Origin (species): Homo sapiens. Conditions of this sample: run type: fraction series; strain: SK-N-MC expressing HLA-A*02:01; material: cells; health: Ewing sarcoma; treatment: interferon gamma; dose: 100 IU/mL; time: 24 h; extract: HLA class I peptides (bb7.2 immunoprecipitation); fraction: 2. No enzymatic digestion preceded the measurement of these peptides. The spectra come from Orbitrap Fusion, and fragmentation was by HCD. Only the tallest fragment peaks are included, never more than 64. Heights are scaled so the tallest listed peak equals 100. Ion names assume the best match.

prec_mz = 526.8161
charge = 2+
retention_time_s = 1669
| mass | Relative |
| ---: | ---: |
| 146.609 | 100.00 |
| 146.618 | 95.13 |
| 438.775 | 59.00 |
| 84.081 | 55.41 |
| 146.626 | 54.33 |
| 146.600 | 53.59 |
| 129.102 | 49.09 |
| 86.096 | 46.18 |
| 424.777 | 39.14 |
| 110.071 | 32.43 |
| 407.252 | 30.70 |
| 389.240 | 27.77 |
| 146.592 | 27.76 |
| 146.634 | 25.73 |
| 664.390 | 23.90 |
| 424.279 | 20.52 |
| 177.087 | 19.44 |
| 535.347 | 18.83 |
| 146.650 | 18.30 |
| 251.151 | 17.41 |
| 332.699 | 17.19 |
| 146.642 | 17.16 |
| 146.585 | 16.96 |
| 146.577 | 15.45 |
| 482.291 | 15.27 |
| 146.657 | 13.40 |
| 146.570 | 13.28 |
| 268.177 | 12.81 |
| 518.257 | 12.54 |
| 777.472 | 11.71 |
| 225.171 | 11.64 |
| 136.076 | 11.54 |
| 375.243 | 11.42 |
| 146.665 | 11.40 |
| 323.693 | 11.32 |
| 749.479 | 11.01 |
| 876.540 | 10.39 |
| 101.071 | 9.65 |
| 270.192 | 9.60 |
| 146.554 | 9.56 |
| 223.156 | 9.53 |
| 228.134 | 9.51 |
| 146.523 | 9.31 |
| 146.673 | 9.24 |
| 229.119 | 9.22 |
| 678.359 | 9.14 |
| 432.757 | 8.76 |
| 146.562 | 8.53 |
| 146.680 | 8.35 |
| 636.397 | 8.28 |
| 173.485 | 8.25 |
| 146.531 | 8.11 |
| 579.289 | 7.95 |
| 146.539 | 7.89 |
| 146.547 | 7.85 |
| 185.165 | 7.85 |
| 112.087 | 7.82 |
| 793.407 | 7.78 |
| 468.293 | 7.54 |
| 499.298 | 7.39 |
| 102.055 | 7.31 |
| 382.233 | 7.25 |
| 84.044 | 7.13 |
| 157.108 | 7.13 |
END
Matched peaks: b7 2+ at 438.78, Imm-K-NH3 at 84.08, Imm-L/I at 86.10, Imm-H at 110.07, b3 at 407.25, y4 at 389.24, b5 at 664.39, y2 at 177.09, b4 at 535.35, b5 2+ at 332.70, b8 2+ at 482.29, b4 2+ at 268.18, b6 at 777.47, y6 2+ at 323.69, a6 at 749.48, b7 at 876.54, b2 at 270.19, a5 at 636.40, Imm-R-NH3 at 112.09, Imm-E at 102.06, Imm-E-H2O at 84.04
Best match: RLHKELVSA
How sure: 99%
Next best: nothing close
Molecular formula: C46H81N15O13; Calculated mass: 1051.6138 Da; Mass error: +3.6 ppm; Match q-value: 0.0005; Precursor neutral mass: 1051.618 Da